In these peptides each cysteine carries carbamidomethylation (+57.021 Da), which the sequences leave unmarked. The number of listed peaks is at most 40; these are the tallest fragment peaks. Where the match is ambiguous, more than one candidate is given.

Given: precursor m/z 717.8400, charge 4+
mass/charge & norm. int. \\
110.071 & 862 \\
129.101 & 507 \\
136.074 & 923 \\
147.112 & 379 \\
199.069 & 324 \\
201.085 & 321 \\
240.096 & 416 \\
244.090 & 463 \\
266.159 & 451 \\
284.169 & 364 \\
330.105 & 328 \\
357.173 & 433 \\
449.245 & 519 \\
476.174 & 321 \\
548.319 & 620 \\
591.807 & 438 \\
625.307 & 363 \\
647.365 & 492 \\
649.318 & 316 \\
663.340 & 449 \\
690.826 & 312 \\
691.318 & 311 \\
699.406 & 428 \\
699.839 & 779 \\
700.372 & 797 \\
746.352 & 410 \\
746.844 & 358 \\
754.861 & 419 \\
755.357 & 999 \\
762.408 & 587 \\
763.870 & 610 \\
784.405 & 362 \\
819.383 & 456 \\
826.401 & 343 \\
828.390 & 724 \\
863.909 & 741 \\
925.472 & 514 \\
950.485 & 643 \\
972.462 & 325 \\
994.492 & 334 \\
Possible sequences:
* VPTHIVDYSEAEQTDEELREEIHK as its M+1 isotope - fairly confident
Molecular formula: C123H191N33O46 | Monoisotopic mass: 2866.3621 Da | Intensity explained: 62% | Bonds covered: 11 of 23 | Residues whose order the peaks leave open: V1-I5, V6-D7, S9-E10, E16-I22
What each peak is: y1 at 147.112, y2 at 284.169, y9(2+) at 591.807, y10(2+) at 649.318, y11(2+) at 699.839, y12(2+) at 763.870, y13(2+) at 828.390, y14(2+) at 863.909, b5 at 548.319, b7 at 762.408, b8 at 925.472, y1-H2O at 129.101, y2-H2O at 266.159, y12-H2O(2+) at 754.861, y12-NH3(2+) at 755.357, y13-H2O(2+) at 819.383, b9-H2O at 994.492, internal-EA at 201.085, internal-PTHI at 449.245, internal-PTHIVD at 663.340, imm. H at 110.071, imm. Y at 136.074

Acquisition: Taxon: Homo sapiens. Protease: trypsin. Spectra were acquired by HCD fragmentation.